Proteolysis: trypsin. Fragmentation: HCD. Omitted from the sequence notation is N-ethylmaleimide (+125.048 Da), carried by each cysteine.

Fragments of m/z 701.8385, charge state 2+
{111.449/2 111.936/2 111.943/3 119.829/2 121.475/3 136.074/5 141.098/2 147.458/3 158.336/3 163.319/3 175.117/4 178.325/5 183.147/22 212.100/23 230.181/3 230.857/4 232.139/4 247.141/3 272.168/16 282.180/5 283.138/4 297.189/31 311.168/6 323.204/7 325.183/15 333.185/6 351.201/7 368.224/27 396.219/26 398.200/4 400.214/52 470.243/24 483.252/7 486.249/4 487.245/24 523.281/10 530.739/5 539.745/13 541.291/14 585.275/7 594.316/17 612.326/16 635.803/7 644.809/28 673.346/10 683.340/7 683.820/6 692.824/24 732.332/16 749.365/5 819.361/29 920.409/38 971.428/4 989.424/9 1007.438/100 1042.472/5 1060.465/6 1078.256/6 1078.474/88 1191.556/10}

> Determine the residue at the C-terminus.
That is arginine (R).

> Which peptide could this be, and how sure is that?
{"GGPIASTSFN(+0.98)HTGR": 0.99}

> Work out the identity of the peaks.
175.117 (y1), 232.139 (y2), 333.185 (y3), 470.243 (y4), 585.275 (y5), 732.332 (y6), 819.361 (y7), 920.409 (y8), 1007.438 (y9), 1078.474 (y10), 539.745 (y10++), 1191.556 (y11), 644.809 (y12++), 212.100 (b3), 325.183 (b4), 396.219 (b5), 483.252 (b6), 989.424 (y9-H2O), 1060.465 (y10-H2O), 530.739 (y10-H2O++), 635.803 (y12-H2O++), 297.189 (a4), 368.224 (a5), 692.824 (precursor-H2O++), 282.180 (internal PIA)

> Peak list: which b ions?
b3, b4, b5 and b6.

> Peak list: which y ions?
y1, y2, y3, y4, y5, y6, y7, y8, y9, y10, y11 and y12.

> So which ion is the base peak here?
What appears at m/z 1007.438 is y9, namely the last 9 residues (STSFNHTGR), charge 1+.

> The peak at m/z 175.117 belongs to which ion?
The peak at m/z 175.117 is y1: the last residue (R), charge 1+.